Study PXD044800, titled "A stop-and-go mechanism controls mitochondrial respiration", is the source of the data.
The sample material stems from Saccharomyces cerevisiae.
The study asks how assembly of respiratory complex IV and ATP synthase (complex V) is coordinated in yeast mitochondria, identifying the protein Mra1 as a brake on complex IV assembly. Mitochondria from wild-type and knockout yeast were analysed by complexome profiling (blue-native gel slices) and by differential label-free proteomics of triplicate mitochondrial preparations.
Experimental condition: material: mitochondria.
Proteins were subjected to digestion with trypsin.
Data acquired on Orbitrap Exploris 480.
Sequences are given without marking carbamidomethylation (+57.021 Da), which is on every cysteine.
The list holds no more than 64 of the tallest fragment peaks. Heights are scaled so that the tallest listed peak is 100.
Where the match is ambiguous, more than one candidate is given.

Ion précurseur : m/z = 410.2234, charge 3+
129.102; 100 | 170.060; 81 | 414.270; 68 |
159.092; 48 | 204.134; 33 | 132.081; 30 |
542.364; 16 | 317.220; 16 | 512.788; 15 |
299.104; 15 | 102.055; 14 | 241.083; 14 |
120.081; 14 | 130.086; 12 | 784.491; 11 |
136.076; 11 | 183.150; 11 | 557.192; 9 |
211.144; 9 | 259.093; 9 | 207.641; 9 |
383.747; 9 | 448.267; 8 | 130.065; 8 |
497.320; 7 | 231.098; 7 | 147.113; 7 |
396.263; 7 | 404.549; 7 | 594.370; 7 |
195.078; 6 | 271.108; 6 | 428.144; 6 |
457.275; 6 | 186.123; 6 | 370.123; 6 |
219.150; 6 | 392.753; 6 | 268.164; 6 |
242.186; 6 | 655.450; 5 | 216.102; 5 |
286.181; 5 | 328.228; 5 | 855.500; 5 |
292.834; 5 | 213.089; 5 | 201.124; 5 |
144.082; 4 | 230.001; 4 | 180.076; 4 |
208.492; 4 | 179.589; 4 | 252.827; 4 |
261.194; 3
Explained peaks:
- y1, 147.113
- y2, 204.134
- y3, 317.220
- y4, 414.270
- y4 2+, 207.641
- y5, 542.364
- y6, 655.450
- y6 2+, 328.228
- y7, 784.491
- y7 2+, 392.753
- y8 2+, 457.275
- y1-H2O, 129.102
- y1-NH3, 130.086
- y2-H2O, 186.123
- y4-H2O, 396.263
- y7-H2O 2+, 383.747
- y8-H2O 2+, 448.267
- y9-H2O 2+, 512.788
- precursor-NH3 3+, 404.549
- internal PLG, 268.164
- imm. E, 102.055
- imm. W, 159.092
Putative peptide: WEEELKPLGK 0.99
Theoretical neutral mass: 1227.6499 Da
Backbone bonds with an ion: 8 of 9
Residues the ladder does not order: W1-E2